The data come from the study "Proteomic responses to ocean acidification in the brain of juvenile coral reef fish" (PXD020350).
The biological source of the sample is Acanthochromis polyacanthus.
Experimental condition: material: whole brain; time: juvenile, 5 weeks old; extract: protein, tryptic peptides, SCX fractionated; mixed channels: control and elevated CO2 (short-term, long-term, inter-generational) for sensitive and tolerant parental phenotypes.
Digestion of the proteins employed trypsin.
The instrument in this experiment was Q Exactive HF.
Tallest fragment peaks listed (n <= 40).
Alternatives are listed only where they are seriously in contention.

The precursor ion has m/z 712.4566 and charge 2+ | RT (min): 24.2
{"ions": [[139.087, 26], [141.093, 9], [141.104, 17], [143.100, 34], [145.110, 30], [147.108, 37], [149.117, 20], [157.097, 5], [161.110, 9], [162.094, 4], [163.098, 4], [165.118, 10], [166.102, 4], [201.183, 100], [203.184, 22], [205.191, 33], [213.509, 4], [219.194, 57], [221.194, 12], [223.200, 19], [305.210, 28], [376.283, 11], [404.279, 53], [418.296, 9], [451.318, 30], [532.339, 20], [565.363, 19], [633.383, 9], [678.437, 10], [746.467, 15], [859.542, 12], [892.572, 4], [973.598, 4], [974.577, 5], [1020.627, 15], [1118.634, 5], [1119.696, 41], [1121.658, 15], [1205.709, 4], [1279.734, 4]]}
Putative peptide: [iTRAQ8plex]-VQTLLNK[iTRAQ8plex]
Confidence in the match: secure
Could also be: none
Mods: an iTRAQ 8-plex tag on the N-terminus and an iTRAQ 8-plex tag on K7
Chemical formula: C50[13C]14H114N16[15N]2O17
Share of listed intensity explained: 30%
Backbone bonds with an ion: 6 of 6
Neutral mass: 1422.899 Da
Residues the ladder does not order: none
Fragment matches:
y1	451.318
y2	565.363
y3	678.437
y5	892.572
y6	1020.627
b1	404.279
b2	532.339
b3	633.383
b4	746.467
b5	859.542
b6	973.598
a1	376.283
cleaved tag	305.210